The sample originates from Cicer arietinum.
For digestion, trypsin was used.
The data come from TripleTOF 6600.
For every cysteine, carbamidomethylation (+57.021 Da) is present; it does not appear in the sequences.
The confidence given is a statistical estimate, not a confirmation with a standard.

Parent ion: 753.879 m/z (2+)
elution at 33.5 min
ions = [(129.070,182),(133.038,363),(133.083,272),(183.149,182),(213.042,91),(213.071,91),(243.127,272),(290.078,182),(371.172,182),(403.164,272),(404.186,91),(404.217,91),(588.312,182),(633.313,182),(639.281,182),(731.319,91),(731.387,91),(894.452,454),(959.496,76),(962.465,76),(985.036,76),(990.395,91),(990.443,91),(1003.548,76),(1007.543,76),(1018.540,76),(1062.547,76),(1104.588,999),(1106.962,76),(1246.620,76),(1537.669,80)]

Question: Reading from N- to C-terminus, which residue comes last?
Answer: Lysine, i.e. K.

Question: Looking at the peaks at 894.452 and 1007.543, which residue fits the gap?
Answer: The gap equals 113.091 and corresponds to leucine or isoleucine (L/I), which has a residue mass of 113.084.

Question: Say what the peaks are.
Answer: 404.22 = y_4, 731.39 = y_7, 894.45 = y_8, 1007.54 = y_9, 1104.59 = y_10, 403.16 = b_3, 990.44 = b_8, 1246.62 = y_11-H2O, 962.47 = a_8, 371.17 = int. CPI

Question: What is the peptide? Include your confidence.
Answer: IECPIYDVIEAGK
Probability: 99%
Could also be: none found

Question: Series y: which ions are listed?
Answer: y4, y7, y8, y9 and y10.

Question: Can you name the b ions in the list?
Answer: b3 and b8.

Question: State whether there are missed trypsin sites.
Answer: It has none.

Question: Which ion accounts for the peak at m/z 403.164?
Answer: m/z 403.164 represents b_3, namely the first 3 residues (IEC), charge 1+.